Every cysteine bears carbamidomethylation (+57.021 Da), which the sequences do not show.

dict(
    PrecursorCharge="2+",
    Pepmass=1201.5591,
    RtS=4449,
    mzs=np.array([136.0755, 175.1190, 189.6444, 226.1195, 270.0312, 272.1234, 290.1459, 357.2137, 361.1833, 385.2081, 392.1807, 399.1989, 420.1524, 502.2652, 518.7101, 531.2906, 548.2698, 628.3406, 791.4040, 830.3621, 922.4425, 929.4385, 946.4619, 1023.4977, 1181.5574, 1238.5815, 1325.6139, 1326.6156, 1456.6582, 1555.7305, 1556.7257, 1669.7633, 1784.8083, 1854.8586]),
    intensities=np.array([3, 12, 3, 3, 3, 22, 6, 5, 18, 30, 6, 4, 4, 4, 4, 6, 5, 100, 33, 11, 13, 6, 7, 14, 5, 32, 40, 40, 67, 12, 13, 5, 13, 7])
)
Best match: K[+27.9949]DLYANNVMSGGTTMYPGIADR
P(correct): 65%
Other possibilities: [+27.9949]-KDLYANNVMSGGTTMYPGIADR 20%
These differ only in where the modification sits.
Protein: Actin, alpha skeletal muscle (Acta1, P68134)
Protein's organism: Mus musculus
Measured neutral mass: 2401.104 Da
Fragment ions (first sequence): 175.1190 [y1] | 290.1459 [y2] | 361.1833 [y3] | 531.2906 [y5] | 628.3406 [y6] | 791.4040 [y7] | 922.4425 [y8] | 1023.4977 [y9] | 1181.5574 [y11] | 1238.5815 [y12] | 1325.6139 [y13] | 1456.6582 [y14] | 1555.7305 [y15] | 1669.7633 [y16] | 1854.8586 [y18] | 272.1234 [b2] | 385.2081 [b3] | 548.2698 [b4] | 946.4619 [b8] | 830.3621 [b7-NH3] | 929.4385 [b8-NH3] | 357.2137 [a3] | 392.1807 [DLY internal] | 399.1989 [ANNV internal] | 136.0755 [Imm-Y] | 1326.6156 [y13 isotope] | 1556.7257 [y15 isotope]

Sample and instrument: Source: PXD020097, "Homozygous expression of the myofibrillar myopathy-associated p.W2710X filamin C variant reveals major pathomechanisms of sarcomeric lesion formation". The sample originates from Mus musculus. Sample details: material: soleus muscle fiber sarcoplasm, laser-microdissected; extract: tryptic digest. Protein cleavage by trypsin. Spectra from Q Exactive.